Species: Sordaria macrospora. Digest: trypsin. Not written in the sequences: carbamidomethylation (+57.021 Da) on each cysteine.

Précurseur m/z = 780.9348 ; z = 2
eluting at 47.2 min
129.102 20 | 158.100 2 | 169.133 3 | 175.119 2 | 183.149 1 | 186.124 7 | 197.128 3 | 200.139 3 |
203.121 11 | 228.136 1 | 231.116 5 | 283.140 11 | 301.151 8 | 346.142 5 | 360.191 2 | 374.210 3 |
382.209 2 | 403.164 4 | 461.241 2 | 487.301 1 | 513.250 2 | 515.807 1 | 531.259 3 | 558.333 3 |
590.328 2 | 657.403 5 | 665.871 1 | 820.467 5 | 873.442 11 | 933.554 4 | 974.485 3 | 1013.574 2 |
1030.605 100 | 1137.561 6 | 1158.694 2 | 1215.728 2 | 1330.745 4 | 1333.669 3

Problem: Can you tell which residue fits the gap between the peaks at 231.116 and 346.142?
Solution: The gap amounts to 115.026; the matching residue is aspartate (D) at residue mass 115.027.

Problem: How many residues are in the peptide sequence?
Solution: Residue count: 14.

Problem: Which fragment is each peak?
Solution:
| m/z | ion |
|---|---|
| 1030.605 | y9 |
| 203.121 | a2 |
| 301.151 | int DGK |
| 186.124 | int GK |
| 820.467 | y7 |
| 346.142 | b3 |
| 657.403 | y6 |
| 231.116 | b2 |
| 1330.745 | y12 |
| 403.164 | b4 |
| 933.554 | y8 |
| 558.333 | y5 |
| 374.210 | y3 |
| 531.259 | b5 |
| 175.119 | y1 |
| 1215.728 | y11 |
| 513.250 | b5-H2O |
| 1013.574 | y9-NH3 |
| 1158.694 | y10 |
| 515.807 | y9^2+ |
| 665.871 | y12^2+ |
| 487.301 | y4 |

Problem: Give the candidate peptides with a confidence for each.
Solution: MVDGKPLYVALAQR
Probability correct: 99%
Probably mixed in: NLPVYTPADSAVASR [z=2] - b2 228.136, y6 590.328, y9 873.442, y10 974.485, y13 1333.669